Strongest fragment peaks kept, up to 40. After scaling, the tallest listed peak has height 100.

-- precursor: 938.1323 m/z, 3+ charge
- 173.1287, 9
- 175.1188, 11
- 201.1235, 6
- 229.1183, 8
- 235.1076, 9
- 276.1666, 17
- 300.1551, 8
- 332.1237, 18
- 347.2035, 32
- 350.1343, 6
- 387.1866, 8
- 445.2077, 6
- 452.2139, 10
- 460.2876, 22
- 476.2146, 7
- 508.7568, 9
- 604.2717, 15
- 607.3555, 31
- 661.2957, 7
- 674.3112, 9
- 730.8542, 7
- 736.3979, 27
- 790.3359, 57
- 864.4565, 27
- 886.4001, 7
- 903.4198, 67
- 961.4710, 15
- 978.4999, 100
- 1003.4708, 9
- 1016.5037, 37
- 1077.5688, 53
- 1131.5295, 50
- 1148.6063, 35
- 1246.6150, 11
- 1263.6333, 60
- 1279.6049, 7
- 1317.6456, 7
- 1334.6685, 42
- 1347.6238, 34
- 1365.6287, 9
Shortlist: {"[Carbamidomethyl]-APSYGAGELLDFSLADAVNQEFLATR": 0.50}
Neutral mass: 2811.375 Da
Assignments: SL-28 internal 173.1287, y1 175.1188, SL internal 201.1235, LD internal 229.1183, FS internal 235.1076, y2 276.1666, GEL internal 300.1551, DFS-18 internal 332.1237, y3 347.2035, DFS internal 350.1343, SLAD internal 387.1866, y4 460.2876, b4 476.2146, b6 604.2717, y5 607.3555, b7 661.2957, y6 736.3979, b8 790.3359, y7 864.4565, b9 903.4198, y8-17 961.4710, y8 978.4999, b10 1016.5037, y9 1077.5688, b11 1131.5295, y10 1148.6063, y11-17 1246.6150, y11 1263.6333, y12-17 1317.6456, y12 1334.6685, b13-18 1347.6238, b13 1365.6287

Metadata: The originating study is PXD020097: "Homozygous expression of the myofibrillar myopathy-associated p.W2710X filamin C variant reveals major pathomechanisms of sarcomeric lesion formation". Sample: Mus musculus. Sample details: material: soleus muscle fiber sarcoplasm, laser-microdissected; extract: tryptic digest. Enzyme: trypsin. For these measurements the instrument was Q Exactive.